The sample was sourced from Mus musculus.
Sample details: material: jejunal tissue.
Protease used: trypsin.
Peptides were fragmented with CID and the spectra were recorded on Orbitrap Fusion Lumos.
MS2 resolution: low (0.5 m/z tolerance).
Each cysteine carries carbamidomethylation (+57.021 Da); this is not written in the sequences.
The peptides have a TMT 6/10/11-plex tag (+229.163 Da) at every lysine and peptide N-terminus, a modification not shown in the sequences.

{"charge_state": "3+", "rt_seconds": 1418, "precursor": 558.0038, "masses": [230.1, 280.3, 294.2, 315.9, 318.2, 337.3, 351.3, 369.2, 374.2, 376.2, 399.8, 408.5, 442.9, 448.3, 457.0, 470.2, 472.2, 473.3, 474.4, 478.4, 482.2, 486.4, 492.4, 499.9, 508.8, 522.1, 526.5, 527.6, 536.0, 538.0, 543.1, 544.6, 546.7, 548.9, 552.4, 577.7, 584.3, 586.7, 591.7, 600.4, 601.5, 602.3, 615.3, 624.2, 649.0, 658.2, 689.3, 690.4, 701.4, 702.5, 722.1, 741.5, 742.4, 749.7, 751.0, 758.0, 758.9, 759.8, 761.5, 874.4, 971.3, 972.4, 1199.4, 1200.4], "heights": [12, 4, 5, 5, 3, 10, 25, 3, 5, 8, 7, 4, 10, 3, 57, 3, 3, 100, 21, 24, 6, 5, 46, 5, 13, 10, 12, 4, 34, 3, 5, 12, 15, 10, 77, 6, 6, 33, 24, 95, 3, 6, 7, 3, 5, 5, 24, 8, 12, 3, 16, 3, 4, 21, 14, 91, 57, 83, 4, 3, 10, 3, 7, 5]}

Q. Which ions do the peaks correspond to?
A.
  376.2 y(1) +K
  473.3 y(2) +P
  602.3 y(3) +E
  689.3 y(4) +S
  874.4 y(6) +NA
  971.3 y(7) +P
  486.4 y(7)^2+
  294.2 b(1)^2+ +K
  701.4 b(2) +N
  351.3 b(2)^2+
  399.8 b(3)^2+ +P
  457.0 b(4)^2+ +N
  492.4 b(5)^2+ +A
  536.0 b(6)^2+ +S
  600.4 b(7)^2+ +E
  649.0 b(8)^2+ +P
  584.3 y(3)-H2O
  591.7 b(7)-NH3^2+ or b(7)-H2O^2+
  552.4 precursor-H2O^3+
  474.4 y(2) isotope
  690.4 y(4) isotope
  702.5 b(2) isotope
  972.4 y(7) isotope

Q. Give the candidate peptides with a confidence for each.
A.
  KNPNASEPK: secure